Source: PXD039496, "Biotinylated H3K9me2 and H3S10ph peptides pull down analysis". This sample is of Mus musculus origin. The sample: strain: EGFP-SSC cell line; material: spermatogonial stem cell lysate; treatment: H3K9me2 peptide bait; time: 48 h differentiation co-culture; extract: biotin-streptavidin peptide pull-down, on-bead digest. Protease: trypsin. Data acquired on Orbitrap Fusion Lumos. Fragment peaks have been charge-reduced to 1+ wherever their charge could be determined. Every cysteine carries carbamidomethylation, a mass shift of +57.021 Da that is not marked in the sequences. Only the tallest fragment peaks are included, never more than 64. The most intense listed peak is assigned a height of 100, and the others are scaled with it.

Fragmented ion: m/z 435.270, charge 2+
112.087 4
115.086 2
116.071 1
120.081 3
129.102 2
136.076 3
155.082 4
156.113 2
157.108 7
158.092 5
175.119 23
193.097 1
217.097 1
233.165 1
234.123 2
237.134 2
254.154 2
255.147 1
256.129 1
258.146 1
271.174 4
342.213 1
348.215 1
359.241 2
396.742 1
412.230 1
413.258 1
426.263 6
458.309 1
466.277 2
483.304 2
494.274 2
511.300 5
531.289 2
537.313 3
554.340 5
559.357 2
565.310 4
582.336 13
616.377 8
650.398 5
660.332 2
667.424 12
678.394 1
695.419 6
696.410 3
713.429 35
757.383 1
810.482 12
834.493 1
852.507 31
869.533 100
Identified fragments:
175.119 → y1 +R
359.241 → y3 +AL
458.309 → y4 +V
559.357 → y5 +T
616.377 → y6 +G
713.429 → y7 +P
412.230 → b4
511.300 → b5 +V
582.336 → b6 +A
695.419 → b7 +L
348.215 → b7²⁺
157.108 → y1-H2O
158.092 → y1-NH3
271.174 → y2-NH3
342.213 → y3-NH3
696.410 → y7-NH3
237.134 → b2-NH3
494.274 → b5-NH3
565.310 → b6-NH3
678.394 → b7-NH3
483.304 → a5
554.340 → a6
667.424 → a7
426.263 → precursor-H2O²⁺
869.533 → precursor
256.129 → internal PGT
258.146 → internal GTV
112.087 → Imm-R-NH3
Proposed sequence: RPGTVALR (confidence 99%)
PTMs: none | Monoisotopic mass: 868.5243 Da | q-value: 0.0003 | Specificity: one end was not made by the enzyme | Stretches of unproven order: none